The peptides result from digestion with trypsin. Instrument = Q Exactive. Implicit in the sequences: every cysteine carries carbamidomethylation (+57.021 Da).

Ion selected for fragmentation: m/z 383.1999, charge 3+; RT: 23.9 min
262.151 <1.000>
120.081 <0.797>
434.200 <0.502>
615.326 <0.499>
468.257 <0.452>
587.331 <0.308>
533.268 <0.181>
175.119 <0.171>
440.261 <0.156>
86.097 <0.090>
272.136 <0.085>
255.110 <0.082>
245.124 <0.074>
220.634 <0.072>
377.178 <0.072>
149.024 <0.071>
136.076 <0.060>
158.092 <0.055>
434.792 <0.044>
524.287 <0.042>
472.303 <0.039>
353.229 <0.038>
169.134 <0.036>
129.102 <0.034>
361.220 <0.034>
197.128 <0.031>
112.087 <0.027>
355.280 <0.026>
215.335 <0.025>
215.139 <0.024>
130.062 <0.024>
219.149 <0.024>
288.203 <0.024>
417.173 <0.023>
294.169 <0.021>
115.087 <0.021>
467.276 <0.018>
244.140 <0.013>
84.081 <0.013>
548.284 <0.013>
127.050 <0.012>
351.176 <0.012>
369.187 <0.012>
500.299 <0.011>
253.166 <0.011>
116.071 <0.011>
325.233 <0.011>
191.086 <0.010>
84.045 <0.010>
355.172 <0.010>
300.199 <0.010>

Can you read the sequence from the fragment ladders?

The precursor's neutral mass is 1146.578 Da, given m/z 383.1999 and charge 3+.

Stepping through the y ions from the C-terminus, beginning from water plus a proton (19.018):
y1 175.119: +156.101 = R
y2 262.151: +87.032 = S
y3 377.178: +115.027 = D
y4 434.200: +57.022 = G
y5 533.268: +99.068 = V
Subtracting the last y ion from MH+: 614.32 = a gap that this step does not resolve

Stepping through the b ions from the N-terminus, beginning from a proton (1.007):
b2 272.136: +271.129 = possibly D + R
b3 369.187: +97.051 = P
b4 468.257: +99.070 = V
b5 615.326: +147.069 = F

These singly charged ions give only part of the sequence: [271.129 Da]PVFVGDSR.

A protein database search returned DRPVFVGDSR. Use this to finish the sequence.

DR weighs 271.128, for the gap of 271.129.
Peptide mass: 1146.578 Da (calculated).

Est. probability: 0.99
Annotated peaks: {"112.087": "imm. R-NH3", "120.081": "imm. F", "158.092": "y1-NH3", "169.134": "internal PV-CO", "175.119": "y1", "197.128": "internal PV", "244.140": "a2", "245.124": "y2-NH3", "255.110": "b2-NH3", "262.151": "y2", "272.136": "b2", "351.176": "b3-H2O", "353.229": "internal RPV", "369.187": "b3", "377.178": "y3", "417.173": "y4-NH3", "434.200": "y4", "440.261": "a4", "468.257": "b4", "500.299": "internal RPVF", "533.268": "y5", "587.331": "a5", "615.326": "b5"}